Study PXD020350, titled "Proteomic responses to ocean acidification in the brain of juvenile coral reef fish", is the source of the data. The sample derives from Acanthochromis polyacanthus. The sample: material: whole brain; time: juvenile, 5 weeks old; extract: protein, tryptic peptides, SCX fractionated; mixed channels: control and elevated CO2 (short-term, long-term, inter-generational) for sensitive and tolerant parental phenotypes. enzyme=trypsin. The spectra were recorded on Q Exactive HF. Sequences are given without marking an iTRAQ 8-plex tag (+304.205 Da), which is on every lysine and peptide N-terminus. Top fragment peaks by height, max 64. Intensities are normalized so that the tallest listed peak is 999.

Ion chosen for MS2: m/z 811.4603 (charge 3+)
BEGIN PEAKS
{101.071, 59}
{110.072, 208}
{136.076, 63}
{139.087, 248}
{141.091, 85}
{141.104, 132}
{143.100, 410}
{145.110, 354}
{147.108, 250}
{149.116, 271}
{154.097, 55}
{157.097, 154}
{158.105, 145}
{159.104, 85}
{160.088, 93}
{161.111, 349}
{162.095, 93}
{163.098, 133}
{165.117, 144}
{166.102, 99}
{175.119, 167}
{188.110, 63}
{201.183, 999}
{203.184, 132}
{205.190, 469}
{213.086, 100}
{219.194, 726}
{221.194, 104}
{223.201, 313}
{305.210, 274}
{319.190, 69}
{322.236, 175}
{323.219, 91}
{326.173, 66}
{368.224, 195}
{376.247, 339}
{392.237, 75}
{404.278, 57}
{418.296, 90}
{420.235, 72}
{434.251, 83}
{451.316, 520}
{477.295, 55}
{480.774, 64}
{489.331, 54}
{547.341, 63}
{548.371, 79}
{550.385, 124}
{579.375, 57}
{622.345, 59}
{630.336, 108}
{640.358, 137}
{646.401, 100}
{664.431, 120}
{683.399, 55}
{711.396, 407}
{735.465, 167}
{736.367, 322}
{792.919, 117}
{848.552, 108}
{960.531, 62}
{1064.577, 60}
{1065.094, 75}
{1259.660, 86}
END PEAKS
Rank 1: AIAREDANNPDILANVK
Match confidence: 99%
Modified residues: only the fixed ones | Theoretical neutral mass: 2431.3644 Da | Precursor mass error: -2.2 ppm | Share of listed intensity explained: 22% | Cleavages seen: 10 of 16 | Protein: Heteroous nuclear ribonucleoprotein A0 (A0A3Q1ECW1) | Residues: 88-104 | Species: Acanthochromis polyacanthus | Neutral mass: 2431.359 Da | Order not fixed by the main ion series: A3-D6, A7-N9, P10-D11
Labelled peaks:
y1 451.316
b1 376.247
b11 2+ 736.367
tag ion 305.210
y4 735.465
y2 550.385
y3 664.431
b12 2+ 792.919
b9 2+ 630.336
y5 848.552
b9 1259.660
b6 2+ 480.774
b6 960.531
b2 489.331